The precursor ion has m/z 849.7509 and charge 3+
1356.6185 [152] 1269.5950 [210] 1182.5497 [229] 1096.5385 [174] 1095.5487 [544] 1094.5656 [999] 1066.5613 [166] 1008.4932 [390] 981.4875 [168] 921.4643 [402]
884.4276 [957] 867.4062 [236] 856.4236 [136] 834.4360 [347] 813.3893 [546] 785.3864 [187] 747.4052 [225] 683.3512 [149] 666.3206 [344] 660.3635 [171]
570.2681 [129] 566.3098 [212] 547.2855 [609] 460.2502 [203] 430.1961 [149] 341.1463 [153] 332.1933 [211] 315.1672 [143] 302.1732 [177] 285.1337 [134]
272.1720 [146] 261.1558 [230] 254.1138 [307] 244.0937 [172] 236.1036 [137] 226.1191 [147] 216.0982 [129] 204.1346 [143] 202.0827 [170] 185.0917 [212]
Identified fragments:
internal PS 185.0917
b2 202.0827
internal SQ 216.0982
y2 261.1558
internal HF 285.1337
b3 315.1672
y3 332.1933
b4 430.1961
y4 460.2502
y5 547.2855
y6 660.3635
b6 666.3206
b13++ 683.3512
y7 747.4052
b7 813.3893
y8 834.4360
b8-NH3 867.4062
b8 884.4276
y9 921.4643
b9 981.4875
y10 1008.4932
b10 1094.5656
y11 1095.5487
y12 1182.5497
y13 1269.5950
y14 1356.6185
Putative peptide: NSIDVHFAPLPSSSSSSSSLSQANK
Reliability: secure
Runners-up: none
Mods: none | Calculated mass: 2546.2249 Da | Mass error: +2.4 ppm | Precursor neutral mass: 2546.231 Da | Termini: one end was not made by the enzyme | Order not shown by the fragments: N1-S2, V5-H6, N24-K25

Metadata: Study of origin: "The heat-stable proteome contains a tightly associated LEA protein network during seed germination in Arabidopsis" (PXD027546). Sample: Arabidopsis thaliana. Recorded for this sample: strain: Col-0; genotype: wild type; extract: heat-stable protein fraction. Protease for the digest: trypsin. Precursors were fragmented using HCD; instrument: Q Exactive HF.